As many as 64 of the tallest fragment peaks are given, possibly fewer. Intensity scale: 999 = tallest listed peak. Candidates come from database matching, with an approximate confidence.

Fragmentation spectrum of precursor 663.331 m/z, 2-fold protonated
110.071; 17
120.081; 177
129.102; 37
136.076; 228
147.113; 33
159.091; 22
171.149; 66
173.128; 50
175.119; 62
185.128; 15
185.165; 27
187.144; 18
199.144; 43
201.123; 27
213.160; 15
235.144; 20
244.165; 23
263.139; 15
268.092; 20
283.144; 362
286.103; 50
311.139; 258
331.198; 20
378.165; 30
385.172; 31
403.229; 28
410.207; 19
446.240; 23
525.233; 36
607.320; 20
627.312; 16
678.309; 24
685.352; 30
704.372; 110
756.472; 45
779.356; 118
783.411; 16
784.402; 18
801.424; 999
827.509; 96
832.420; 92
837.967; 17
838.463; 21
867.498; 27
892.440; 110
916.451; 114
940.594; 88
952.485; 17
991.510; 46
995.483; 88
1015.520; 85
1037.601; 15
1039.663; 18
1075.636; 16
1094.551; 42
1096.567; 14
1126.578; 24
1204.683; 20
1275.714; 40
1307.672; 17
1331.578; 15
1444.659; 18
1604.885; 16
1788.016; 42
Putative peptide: FYVDPPGFIDR, firm, 99%
Modified residues: none; Monoisotopic mass: 1324.6452 Da; Explained intensity: 61%; Backbone bonds with an ion: 7 of 10; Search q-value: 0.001; Observed mass: 1324.647 Da; Residues whose order the peaks leave open: F1-Y2, G7-F8, I9-D10
Assigned peaks: {"y1": 175.119, "y3": 403.229, "y5": 607.320, "y6": 704.372, "y7": 801.424, "y8": 916.451, "y9": 1015.520, "b2": 311.139, "b3": 410.207, "b4": 525.233, "y7-H2O": 783.411, "y7-NH3": 784.402, "a2": 283.144, "internal YV-CO": 235.144, "internal YV": 263.139, "internal YVD": 378.165, "internal PPGFID": 627.312, "imm(F)": 120.081, "imm(Y)": 136.076}

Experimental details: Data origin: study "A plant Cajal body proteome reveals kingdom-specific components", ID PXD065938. In terms of species, the sample is from Nicotiana benthamiana. The sample: material: leaf nuclear fractions and isolated Cajal bodies; extract: fluorescence-activated sorted nuclei and particles, crosslink reversed; method: label-free, Orbitrap Exploris 480, top20 HCD; pooled peak list. Protease for the digest: trypsin. Note that fragments of known charge are reported as if singly charged.